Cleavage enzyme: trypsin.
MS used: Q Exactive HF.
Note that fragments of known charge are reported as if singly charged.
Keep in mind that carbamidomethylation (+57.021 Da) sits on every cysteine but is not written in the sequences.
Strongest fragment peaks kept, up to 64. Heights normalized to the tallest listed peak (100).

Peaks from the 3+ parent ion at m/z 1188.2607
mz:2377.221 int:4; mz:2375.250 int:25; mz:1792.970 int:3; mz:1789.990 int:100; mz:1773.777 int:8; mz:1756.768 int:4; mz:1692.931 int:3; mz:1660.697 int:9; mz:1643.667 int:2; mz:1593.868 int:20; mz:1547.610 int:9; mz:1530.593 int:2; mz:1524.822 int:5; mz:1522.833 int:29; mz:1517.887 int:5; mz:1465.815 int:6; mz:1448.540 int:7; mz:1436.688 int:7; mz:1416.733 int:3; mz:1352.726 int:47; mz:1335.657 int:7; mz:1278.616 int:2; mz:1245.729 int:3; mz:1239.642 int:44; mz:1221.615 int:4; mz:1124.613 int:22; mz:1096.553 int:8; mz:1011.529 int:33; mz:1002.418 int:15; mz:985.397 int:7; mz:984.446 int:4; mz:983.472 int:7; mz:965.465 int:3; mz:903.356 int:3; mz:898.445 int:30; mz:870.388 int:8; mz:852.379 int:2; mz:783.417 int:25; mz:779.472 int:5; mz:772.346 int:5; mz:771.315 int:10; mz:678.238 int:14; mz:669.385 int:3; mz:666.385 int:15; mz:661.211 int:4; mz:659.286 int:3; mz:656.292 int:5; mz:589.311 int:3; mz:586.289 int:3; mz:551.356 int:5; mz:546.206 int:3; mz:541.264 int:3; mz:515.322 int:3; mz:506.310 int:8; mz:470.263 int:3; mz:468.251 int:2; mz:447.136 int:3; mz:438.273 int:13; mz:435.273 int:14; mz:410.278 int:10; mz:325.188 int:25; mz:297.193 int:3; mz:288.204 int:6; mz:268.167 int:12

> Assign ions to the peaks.
288.204 y2 +IR | 435.273 y3 +F | 506.310 y4 +A | 783.417 y6 +NY | 898.445 y7 +D | 1011.529 y8 +L | 1124.613 y9 +I | 1239.642 y10 +D | 1352.726 y11 +L | 1465.815 y12 +I | 1522.833 y13 +G | 1593.868 y14 +A | 1692.931 y15 +V | 1789.990 y16 +P | 678.238 b6 | 903.356 b8 +PQ | 1002.418 b9 +V | 1448.540 b13 | 1547.610 b14 +V | 1660.697 b15 +L | 1773.777 b16 +I | 661.211 b6-NH3 | 985.397 b9-NH3 | 1530.593 b14-NH3 | 1643.667 b15-NH3 | 1756.768 b16-NH3 | 268.167 internal-PVA | 325.188 internal-PQV | 438.273 internal-PVAGI | 447.136 internal-SEDD | 541.264 internal-PQVSE | 551.356 internal-PVAGIL | 656.292 internal-PQVSED

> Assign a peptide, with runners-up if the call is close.
#1 DDFGNEPQVSEDDVLIPVAGILDILDNYAFIR [0.99]

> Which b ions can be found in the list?
b6, b8, b9, b13, b14, b15 and b16.

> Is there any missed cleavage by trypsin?
No missed cleavages.

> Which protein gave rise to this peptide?
Transcription termination factor Rho (rho, A0ABY3YY75), residues 289 to 320.

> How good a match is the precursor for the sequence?
The theoretical value, m/z 1188.2578, yields a relative error of +2.5 ppm.